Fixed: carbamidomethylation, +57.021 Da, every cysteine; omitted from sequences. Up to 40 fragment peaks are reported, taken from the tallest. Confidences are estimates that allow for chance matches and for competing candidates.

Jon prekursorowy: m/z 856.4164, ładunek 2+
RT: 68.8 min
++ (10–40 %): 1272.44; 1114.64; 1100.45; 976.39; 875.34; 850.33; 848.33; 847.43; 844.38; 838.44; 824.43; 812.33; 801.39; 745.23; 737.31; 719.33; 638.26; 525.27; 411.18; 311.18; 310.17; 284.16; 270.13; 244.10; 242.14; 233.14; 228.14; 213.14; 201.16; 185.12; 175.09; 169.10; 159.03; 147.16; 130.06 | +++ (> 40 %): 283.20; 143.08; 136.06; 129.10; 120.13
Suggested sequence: FYEGDSYIVLNTYK
Reliability: very strong, 99%
Competing matches: nothing close
Formula: C81H114N16O25; Calculated monoisotopic mass: 1710.8141 Da; Precursor error: +2.4 ppm; Backbone bonds with an ion: 10 of 13; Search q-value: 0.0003; Neutral mass: 1710.818 Da; Residues the ladder does not order: F1-Y2, G4-D5, S6-Y7
Marked peaks: y1-18 at 129.10; immonium Y at 136.06; y1 at 147.16; a2 at 283.20; y2 at 310.17; b2 at 311.18; y3 at 411.18; y4 at 525.27; y5 at 638.26; y6-18 at 719.33; y6 at 737.31; parent-18(2+) at 847.43; parent-17(2+) at 848.33; y7 at 850.33; y9 at 1100.45; y11 at 1272.44

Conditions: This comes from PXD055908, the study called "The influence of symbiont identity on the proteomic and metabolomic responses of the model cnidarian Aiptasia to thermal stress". Organism(s): Exaiptasia diaphana. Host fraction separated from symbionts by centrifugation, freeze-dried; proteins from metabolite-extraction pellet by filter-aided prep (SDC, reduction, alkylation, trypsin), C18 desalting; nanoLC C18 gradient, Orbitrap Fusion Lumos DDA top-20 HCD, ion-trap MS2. Recorded for this sample: material: host tissue fraction (symbionts removed). Proteins were proteolysed with trypsin. Fragmentation was carried out by HCD, with Orbitrap Fusion Lumos as the instrument. Low-resolution MS/MS; allow 0.5 m/z on fragment masses.